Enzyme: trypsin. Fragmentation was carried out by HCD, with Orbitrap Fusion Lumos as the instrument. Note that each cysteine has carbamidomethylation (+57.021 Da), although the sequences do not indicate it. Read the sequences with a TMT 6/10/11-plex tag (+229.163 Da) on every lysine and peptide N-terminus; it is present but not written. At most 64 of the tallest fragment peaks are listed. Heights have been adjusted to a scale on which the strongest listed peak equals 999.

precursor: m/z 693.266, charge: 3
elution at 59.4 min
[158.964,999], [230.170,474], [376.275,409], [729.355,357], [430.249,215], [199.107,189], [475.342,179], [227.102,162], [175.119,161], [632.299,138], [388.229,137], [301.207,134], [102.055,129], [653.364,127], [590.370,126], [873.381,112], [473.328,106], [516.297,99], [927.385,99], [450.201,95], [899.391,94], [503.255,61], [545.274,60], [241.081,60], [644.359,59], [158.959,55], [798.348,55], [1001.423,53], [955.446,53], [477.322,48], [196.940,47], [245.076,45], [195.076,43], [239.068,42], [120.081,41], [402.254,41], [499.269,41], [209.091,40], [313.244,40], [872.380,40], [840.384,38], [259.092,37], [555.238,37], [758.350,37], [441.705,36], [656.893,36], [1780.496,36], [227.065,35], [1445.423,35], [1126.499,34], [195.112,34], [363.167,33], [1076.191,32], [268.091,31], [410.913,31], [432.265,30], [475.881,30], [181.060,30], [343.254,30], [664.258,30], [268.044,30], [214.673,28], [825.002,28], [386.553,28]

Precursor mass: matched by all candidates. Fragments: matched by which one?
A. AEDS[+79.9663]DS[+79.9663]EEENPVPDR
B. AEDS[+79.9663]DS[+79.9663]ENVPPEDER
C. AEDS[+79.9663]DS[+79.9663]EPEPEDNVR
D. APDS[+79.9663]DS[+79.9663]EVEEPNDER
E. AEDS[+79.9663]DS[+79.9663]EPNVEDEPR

Final answer: C, AEDS[+79.9663]DS[+79.9663]EPEPEDNVR.

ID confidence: 99%
Ion assignments:
E immonium	102.06
y1	175.12
cleaved tag	230.17
b1	301.21
y3	388.23
a2	402.25
b2	430.25
y4	503.26
b3	545.27
internal-PEDNV	555.24
y5	632.30
y6	729.36
y7-H2O	840.38
y8	955.45